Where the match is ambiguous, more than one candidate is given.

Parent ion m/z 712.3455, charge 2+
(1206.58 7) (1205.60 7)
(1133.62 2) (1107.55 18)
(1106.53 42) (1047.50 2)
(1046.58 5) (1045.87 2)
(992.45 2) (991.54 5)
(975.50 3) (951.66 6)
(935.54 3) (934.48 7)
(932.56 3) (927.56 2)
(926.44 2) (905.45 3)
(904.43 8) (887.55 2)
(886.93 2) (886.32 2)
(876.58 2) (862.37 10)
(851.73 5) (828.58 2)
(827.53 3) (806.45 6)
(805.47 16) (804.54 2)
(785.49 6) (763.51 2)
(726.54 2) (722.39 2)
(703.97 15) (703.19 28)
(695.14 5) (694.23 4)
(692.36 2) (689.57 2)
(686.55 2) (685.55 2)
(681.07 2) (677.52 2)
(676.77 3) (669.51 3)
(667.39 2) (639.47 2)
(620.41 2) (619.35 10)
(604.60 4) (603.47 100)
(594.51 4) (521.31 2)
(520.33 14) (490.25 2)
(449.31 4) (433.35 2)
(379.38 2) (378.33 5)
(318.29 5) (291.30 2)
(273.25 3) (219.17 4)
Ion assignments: 378.33 y4 | 449.31 y5 +A | 520.33 y6 +A | 805.47 y8 +WV | 934.48 y9 +E | 991.54 y10 +G | 1106.53 y11 +N[Deamidated] | 1205.60 y12 +V | 603.47 y12²⁺ | 219.17 b2 +AF | 318.29 b3 +V | 490.25 b5 +N[Deamidated]G | 904.43 b8 +EWV | 975.50 b9 +A | 1046.58 b10 +A | 1133.62 b11 +S | 273.25 y3-H2O | 619.35 b6 or y7 | 703.19 parent-H2O²⁺ | 379.38 y4 iso1 | 521.31 y6 iso1 | 806.45 y8 iso1 | 905.45 b8 iso1 | 935.54 y9 iso1 | 992.45 y10 iso1 | 1047.50 b10 iso1 | 1107.55 y11 iso1
Best match: AFVN[Deamidated]GEWVAASSGK
Reliability: 99%
Modifications: deamidation on N4 | Chemical formula: C64H94N16O21 | Monoisotopic mass: 1422.6779 Da | Precursor error: -1.1 ppm | Bond coverage: 9 of 13 | Residues whose order the peaks leave open: A1-F2, W7-V8, S12-K14

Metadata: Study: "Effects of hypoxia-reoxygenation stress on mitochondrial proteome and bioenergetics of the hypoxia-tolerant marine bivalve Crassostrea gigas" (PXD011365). The sample is from Magallana gigas. Sample conditions: material: gill mitochondria; extract: phosphoprotein-enriched mitochondrial proteins. The sample was digested using trypsin. Fragmented using CID. Fragment masses are of low resolution, good to about 0.5 m/z.